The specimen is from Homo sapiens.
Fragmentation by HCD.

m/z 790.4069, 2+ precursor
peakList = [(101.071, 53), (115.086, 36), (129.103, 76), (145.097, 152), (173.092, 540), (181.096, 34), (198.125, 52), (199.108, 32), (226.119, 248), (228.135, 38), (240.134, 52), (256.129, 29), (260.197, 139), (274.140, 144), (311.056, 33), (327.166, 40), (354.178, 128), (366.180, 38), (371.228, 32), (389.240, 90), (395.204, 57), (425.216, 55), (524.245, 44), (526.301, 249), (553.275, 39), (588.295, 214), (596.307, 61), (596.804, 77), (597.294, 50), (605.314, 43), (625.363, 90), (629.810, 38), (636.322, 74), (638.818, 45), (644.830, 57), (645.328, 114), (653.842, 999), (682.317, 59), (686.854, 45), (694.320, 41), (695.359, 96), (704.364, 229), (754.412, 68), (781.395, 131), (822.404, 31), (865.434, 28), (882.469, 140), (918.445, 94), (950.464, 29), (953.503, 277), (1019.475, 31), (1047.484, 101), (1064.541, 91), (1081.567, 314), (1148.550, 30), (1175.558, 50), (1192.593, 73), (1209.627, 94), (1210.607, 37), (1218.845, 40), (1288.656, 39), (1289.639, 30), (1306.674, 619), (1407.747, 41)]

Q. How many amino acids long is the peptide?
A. Peptide length = 14 residues.

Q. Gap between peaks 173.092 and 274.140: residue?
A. The spacing of 101.048 matches threonine (T), whose residue mass is 101.048.

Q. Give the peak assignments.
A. {"101.07": "imm Q", "145.10": "a2", "173.09": "b2", "181.10": "internal-TP-H2O", "198.13": "internal-PQ-CO", "199.11": "internal-TP", "226.12": "internal-PQ", "256.13": "b3-H2O", "260.20": "y2", "274.14": "b3", "327.17": "internal-TPQ", "354.18": "internal-PQQ", "366.18": "internal-EVH", "371.23": "y3-H2O", "389.24": "y3", "395.20": "internal-HEK", "425.22": "internal-PQQA", "526.30": "y4", "553.28": "internal-PQQAQ", "596.31": "y10-H2O++", "596.80": "y10-NH3++", "605.31": "y10++", "625.36": "y5", "644.83": "y11-H2O++", "645.33": "y11-NH3++", "653.84": "y11++", "682.32": "internal-PQQAQE", "695.36": "y12-H2O++", "704.36": "y12++", "754.41": "y6", "781.40": "p-H2O++", "865.43": "y7-NH3", "882.47": "y7", "953.50": "y8", "1064.54": "y9-NH3", "1081.57": "y9", "1192.59": "y10-NH3", "1209.63": "y10", "1288.66": "y11-H2O", "1289.64": "y11-NH3", "1306.67": "y11"}

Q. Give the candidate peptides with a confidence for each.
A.
#1 TATPQQAQEVHEKL (prob. 0.99)

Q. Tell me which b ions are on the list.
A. b2 and b3.

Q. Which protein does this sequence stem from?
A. Triosephosphate isomerase (TPI1, P60174), residues 176 to 189.

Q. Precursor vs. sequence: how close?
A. m/z calculated: 790.4074. Resulting error: -0.6 ppm.

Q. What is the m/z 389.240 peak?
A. m/z 389.240 is labelled y3, which refers to the last 3 residues (EKL), charge 1+.